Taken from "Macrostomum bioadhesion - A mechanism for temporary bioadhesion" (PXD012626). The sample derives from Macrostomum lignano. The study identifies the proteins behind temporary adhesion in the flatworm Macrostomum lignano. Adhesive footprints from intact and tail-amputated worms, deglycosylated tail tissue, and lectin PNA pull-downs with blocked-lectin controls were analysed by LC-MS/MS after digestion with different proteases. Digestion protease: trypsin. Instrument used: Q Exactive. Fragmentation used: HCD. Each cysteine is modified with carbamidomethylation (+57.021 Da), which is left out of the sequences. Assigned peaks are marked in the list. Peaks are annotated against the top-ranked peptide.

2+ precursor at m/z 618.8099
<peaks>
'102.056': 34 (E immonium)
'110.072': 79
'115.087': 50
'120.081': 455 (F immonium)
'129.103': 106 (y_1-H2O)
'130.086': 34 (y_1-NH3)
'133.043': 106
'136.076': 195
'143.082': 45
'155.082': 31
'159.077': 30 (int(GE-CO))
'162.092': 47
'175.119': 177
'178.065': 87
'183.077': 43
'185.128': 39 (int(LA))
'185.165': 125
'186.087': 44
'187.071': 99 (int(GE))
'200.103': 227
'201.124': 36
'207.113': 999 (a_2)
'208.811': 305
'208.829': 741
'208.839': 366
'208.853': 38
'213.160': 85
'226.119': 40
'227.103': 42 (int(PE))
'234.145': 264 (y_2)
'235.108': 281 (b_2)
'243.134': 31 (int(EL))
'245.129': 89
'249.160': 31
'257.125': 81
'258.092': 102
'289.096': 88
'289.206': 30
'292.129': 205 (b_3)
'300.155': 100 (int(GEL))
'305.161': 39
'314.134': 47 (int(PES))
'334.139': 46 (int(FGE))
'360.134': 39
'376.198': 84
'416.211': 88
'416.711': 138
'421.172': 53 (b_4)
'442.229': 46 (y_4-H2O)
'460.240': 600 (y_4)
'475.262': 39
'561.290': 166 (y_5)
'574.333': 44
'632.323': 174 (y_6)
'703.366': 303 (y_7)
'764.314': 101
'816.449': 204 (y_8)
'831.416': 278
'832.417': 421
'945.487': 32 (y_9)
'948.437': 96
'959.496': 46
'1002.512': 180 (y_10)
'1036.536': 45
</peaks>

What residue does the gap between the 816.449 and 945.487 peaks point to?
Gap of 129.038 observed, consistent with residue mass 129.043 for glutamate (E).

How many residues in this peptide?
It has 12 residues.

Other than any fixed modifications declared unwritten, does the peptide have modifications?
Nope.

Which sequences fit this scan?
{"SFGELAATPESK": "99%"}
Looks chimeric with: AAGGFPCVAATGR, charge 2, m/z 617.80; its peaks: 143.082 = b_2; 175.119 = y_1; 200.103 = b_3; 257.125 = b_4; 475.262 = y_5; 574.333 = y_6; 831.416 = y_8